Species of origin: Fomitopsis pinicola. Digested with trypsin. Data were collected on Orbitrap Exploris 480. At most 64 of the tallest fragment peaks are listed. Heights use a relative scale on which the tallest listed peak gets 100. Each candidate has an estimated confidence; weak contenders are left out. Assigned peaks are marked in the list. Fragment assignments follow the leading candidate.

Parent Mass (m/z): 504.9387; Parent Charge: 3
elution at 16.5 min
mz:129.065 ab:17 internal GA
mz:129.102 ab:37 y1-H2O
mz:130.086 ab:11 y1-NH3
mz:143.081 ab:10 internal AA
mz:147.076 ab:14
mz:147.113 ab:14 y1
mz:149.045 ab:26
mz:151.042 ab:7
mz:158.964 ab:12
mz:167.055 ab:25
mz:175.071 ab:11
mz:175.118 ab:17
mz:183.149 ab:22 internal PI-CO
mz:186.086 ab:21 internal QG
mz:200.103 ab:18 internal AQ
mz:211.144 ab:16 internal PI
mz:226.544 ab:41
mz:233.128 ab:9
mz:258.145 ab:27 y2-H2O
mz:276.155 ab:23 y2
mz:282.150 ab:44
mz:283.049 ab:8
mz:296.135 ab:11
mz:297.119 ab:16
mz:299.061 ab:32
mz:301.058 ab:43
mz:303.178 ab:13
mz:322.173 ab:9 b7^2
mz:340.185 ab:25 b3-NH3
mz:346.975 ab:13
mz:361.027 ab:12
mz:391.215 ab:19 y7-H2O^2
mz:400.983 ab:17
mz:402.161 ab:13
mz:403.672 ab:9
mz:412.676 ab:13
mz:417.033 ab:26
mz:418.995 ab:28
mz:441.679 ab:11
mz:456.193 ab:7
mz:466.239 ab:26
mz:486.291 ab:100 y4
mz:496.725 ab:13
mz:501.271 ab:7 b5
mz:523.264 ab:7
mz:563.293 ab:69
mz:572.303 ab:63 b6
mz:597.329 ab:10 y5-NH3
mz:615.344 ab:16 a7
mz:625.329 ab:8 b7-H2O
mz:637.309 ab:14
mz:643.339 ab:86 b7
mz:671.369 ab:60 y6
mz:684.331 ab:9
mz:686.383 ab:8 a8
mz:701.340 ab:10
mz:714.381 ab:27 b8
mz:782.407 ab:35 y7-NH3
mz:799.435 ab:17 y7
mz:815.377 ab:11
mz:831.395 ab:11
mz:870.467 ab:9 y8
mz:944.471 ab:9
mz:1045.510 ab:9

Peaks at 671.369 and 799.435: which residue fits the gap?
They sit 128.066 apart, and that matches glutamine (Q) (residue mass 128.059).

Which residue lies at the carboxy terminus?
Residue: lysine (K).

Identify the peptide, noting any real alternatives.
#1 KLDSGAAAQGQPIEK (prob. 99%)